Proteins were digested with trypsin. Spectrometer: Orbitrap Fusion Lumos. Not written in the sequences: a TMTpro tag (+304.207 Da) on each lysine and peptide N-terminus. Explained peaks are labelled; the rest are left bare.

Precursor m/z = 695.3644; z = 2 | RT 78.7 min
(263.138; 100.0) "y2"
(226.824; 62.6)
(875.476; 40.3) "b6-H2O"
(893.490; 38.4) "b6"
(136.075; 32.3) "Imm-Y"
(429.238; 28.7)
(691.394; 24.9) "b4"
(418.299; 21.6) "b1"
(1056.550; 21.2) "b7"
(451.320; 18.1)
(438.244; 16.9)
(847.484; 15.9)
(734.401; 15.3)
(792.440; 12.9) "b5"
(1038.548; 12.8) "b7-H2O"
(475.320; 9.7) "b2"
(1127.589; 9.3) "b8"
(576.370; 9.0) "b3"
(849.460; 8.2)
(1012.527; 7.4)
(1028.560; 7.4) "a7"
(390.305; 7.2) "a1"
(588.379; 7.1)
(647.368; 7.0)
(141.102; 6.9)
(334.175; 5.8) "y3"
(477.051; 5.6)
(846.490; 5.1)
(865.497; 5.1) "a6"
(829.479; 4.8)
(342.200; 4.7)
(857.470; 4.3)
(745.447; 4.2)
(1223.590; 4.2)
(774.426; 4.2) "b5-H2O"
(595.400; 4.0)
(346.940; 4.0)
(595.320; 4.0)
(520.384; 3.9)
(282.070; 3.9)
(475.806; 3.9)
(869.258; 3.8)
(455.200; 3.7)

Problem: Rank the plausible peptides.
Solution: IGTDTTYAPF (0.99)

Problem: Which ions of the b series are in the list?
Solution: b1, b2, b3, b4, b5, b6, b7 and b8.

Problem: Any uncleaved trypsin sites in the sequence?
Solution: Zero missed sites.